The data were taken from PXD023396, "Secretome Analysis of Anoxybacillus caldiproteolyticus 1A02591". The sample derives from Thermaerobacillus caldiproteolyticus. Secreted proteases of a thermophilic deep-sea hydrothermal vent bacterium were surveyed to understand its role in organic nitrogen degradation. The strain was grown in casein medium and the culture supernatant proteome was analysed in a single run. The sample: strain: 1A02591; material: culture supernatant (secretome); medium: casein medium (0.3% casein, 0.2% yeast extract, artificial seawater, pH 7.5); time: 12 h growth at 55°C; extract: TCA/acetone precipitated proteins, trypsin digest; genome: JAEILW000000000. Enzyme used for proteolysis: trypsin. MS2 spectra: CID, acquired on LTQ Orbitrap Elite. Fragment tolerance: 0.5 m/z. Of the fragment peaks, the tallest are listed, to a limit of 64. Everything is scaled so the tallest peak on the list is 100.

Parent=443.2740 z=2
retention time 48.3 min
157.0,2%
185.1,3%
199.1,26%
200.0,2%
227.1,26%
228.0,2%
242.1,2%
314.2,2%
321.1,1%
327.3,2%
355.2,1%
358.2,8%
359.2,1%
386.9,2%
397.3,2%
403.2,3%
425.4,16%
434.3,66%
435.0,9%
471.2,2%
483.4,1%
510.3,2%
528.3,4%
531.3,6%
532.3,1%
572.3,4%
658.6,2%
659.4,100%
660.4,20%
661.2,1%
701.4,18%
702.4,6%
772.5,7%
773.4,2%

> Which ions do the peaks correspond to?
358.2: y4
471.2: y5 +I
572.3: y6 +T
659.4: y7 +S
772.5: y8 +L
227.1: b2 +IL
314.2: b3 +S
528.3: b5 +TI
397.3: b4-H2O
199.1: a2
434.3: precursor-H2O++
359.2: y4 isotope
660.4: y7 isotope
773.4: y8 isotope

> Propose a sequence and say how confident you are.
1. ILSTIPGGK: 0.99

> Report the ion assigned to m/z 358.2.
The signal at m/z 358.2 corresponds to y4, namely the last 4 residues (PGGK), charge 1+.

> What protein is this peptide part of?
Major intracellular serine protease (HNR31_003402, A0A7V9Z9R1), residues 235 to 243.

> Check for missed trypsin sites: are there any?
No, none.

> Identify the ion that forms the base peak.
The annotation at m/z 659.4 is y7, which stands for the last 7 residues (STIPGGK), charge 1+.